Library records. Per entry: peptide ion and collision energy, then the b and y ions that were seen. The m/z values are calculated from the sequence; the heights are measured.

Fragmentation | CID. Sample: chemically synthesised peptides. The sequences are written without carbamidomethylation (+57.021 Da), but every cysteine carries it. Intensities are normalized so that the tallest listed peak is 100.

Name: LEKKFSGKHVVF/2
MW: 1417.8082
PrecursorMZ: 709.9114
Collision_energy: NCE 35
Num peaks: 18
371.229 1 b3
499.324 1 b4
501.282 3 y4
528.303 2 b9^2+
577.838 36 b10^2+
588.848 20 y10^2+
627.372 100 b11^2+
629.377 3 y5
646.392 18 b5
653.369 1 y11^2+
686.398 3 y6
733.424 2 b6
773.430 3 y7
918.541 4 b8
920.499 9 y8
1048.594 4 y9
1154.668 2 b10
1176.689 2 y10

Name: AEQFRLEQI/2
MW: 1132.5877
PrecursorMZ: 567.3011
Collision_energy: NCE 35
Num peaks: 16
201.087 1 b2
260.160 9 y2
329.146 4 b3
389.203 3 y3
437.725 5 b7^2+
467.261 15 y7^2+
476.214 3 b4
502.287 100 y4
531.783 2 y8^2+
632.315 10 b5
658.388 4 y5
745.399 12 b6
805.457 8 y6
874.442 31 b7
933.515 6 y7
1002.500 6 b8

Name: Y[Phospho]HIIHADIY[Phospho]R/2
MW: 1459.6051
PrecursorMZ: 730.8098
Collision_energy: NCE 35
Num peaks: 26
359.152 13 y5^2+
372.665 14 b5^2+
381.096 80 b2
408.184 2 b6^2+
418.149 20 y2
427.681 6 y6^2+
465.697 2 b7^2+
484.223 40 y7^2+
494.180 54 b3
522.239 5 b8^2+
531.233 69 y3
540.766 7 y8^2+
607.264 67 b4
609.295 9 y9^2+
643.754 14 b9^2+
646.260 35 y4
717.297 56 y5
744.323 25 b5
815.360 25 b6
854.356 100 y6
930.387 57 b7
967.440 72 y7
1043.471 19 b8
1080.524 34 y8
1217.583 7 y9
1286.501 14 b9

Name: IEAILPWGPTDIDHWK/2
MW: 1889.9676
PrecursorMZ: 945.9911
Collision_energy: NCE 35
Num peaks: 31
314.171 6 b3
333.192 1 y2
427.255 21 b4
470.251 2 y3
540.339 8 b5
585.278 3 y4
627.799 3 y10^2+
637.392 1 b6
676.325 25 y11^2+
698.362 4 y5
732.867 17 y12^2+
779.899 3 b14^2+
789.409 4 y13^2+
813.389 3 y6
823.471 5 b7
824.928 15 y14^2+
872.938 3 b15^2+
880.493 6 b8
889.449 2 y15^2+
914.437 5 y7
1011.489 11 y8
1068.511 13 y9
1078.593 1 b10
1193.620 2 b11
1254.590 5 y10
1306.704 2 b12
1351.643 100 y11
1421.731 2 b13
1464.727 11 y12
1558.790 2 b14
1648.848 1 y14

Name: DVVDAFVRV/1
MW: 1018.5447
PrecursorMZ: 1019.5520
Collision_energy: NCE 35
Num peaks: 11
314.171 1 b3
429.198 1 b4
500.235 3 b5
520.324 3 y4
591.361 100 y5
647.304 9 b6
706.388 3 y6
746.372 3 b7
805.457 13 y7
902.473 36 b8
904.525 86 y8

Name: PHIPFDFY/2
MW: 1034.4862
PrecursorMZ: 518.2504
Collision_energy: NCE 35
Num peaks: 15
182.081 43 y1
223.132 1 b4^2+
235.119 38 b2
329.150 39 y2
348.203 23 b3
354.179 4 b6^2+
427.713 42 b7^2+
444.177 5 y3
445.256 5 b4
591.245 2 y4
592.324 13 b5
688.298 47 y5
707.351 49 b6
801.382 2 y6
854.420 100 b7

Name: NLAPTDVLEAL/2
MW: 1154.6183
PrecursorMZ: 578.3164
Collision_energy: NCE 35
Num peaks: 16
203.139 53 y2
228.134 33 b2
299.171 57 b3
332.182 13 y3
396.224 7 b4
445.266 93 y4
544.334 23 y5
612.299 10 b6
659.361 10 y6
711.367 60 b7
824.451 10 b8
857.461 100 y8
928.499 40 y9
953.494 50 b9
1024.531 90 b10
1041.583 17 y10